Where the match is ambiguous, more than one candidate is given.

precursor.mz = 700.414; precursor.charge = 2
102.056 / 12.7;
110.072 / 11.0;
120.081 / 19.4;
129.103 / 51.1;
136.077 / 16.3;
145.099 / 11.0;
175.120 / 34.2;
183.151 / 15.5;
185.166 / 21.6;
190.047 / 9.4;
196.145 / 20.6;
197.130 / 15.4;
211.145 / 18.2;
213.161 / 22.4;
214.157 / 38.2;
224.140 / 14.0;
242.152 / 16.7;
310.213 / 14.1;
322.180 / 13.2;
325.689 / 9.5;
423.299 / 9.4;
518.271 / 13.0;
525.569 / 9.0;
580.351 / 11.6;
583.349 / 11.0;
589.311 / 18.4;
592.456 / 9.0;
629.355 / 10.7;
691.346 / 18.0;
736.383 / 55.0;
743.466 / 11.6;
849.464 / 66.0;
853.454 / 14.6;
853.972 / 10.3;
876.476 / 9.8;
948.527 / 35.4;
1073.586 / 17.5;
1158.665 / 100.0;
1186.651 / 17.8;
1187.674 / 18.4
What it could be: {"QLPLVIFAASGGAR": "fairly confident"}
Modifications: none
Intensity explained: 62%
Bonds covered: 7 of 13
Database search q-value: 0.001
Protein: Acetyl-coenzyme A carboxylase carboxyl transferase subunit beta (accD, A0A1M6K740)
Location: 153-166
Neutral mass: 1398.813 Da
Identified fragments:
  175.120 y1
  518.271 y6
  589.311 y7
  736.383 y8
  849.464 y9
  948.527 y10
  1158.665 y12
  242.152 b2
  224.140 b2-H2O
  322.180 b3-NH3
  214.157 a2
  183.151 int(LP-CO)
  185.166 int(LV-CO)
  211.145 int(LP)
  213.161 int(LV)
  310.213 int(PLV)
  423.299 int(LPLV)
  120.081 immonium F

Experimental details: This sample is of Desulfofundulus sp. TPOSR origin. Conditions of this sample: strain: TPOSR (DSM 110707); genome: GCF_011393055.1; material: cells; treatment: lactate (20 mM) as electron donor; time: mid-exponential phase. The proteins were cleaved with trypsin. Note that the data were acquired on Orbitrap Exploris 480 with HCD fragmentation.